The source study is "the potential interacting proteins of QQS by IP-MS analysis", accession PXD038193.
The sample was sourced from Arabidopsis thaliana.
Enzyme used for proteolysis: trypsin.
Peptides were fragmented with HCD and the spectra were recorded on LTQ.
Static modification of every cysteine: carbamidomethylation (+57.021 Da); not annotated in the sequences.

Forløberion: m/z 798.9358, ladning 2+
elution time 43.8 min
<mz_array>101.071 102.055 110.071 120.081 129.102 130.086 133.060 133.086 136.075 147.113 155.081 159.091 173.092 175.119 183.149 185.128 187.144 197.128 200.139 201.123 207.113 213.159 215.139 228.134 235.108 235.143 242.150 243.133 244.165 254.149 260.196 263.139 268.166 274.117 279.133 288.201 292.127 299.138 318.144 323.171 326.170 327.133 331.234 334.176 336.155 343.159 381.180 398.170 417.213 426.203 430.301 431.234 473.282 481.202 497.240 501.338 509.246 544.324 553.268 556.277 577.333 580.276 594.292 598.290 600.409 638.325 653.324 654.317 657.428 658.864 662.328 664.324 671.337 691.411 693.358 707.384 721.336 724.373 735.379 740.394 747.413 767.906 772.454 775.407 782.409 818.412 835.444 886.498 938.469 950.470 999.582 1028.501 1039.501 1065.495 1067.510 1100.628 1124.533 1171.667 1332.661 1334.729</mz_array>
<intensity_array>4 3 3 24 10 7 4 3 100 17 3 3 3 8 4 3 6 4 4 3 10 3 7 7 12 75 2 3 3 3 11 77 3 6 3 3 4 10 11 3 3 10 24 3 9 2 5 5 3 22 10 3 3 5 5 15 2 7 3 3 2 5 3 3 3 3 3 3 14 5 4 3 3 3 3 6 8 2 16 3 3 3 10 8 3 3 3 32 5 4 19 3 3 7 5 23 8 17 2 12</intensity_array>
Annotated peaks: 147.113 (y1 +K), 260.196 (y2 +L), 331.234 (y3 +A), 430.301 (y4 +V), 501.338 (y5 +A), 600.409 (y6 +V), 657.428 (y7 +G), 772.454 (y8 +D), 886.498 (y9 +N), 999.582 (y10 +L), 1100.628 (y11 +T), 1171.667 (y12 +A), 1334.729 (y13 +Y), 263.139 (b2 +VY), 426.203 (b3 +Y), 497.240 (b4 +A), 598.290 (b5 +T), 129.102 (y1-H2O), 130.086 (y1-NH3), 577.333 (y12-H2O++), 658.864 (y13-H2O++), 740.394 (y14-H2O++), 580.276 (b5-H2O), 693.358 (b6-H2O), 235.143 (a2), 155.081 (internal-AT-H2O), 173.092 (internal-AT), 185.128 (internal-AL), 187.144 (internal-TL-CO), 197.128 (internal-TL-H2O), 200.139 (internal-LN-CO), 207.113 (internal-YA-CO), 215.139 (internal-TL), 228.134 (internal-LN), 235.108 (internal-YA), 242.150 (internal-AVA), 299.138 (internal-YY-CO), 318.144 (internal-YAT-H2O), 327.133 (internal-YY), 336.155 (internal-YAT), 343.159 (internal-LND), 398.170 (internal-YYA), 136.075 (imm Y)
Likeliest peptide: VYYATLNDGVAVALK (confidence 99%)
PTMs: none; Formula: C74H117N17O22; Error: +0.7 ppm; Explained intensity: 72%; Bond coverage: 13 of 14; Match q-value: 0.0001; Neutral mass: 1595.857 Da; Order not fixed by the main ion series: V1-Y2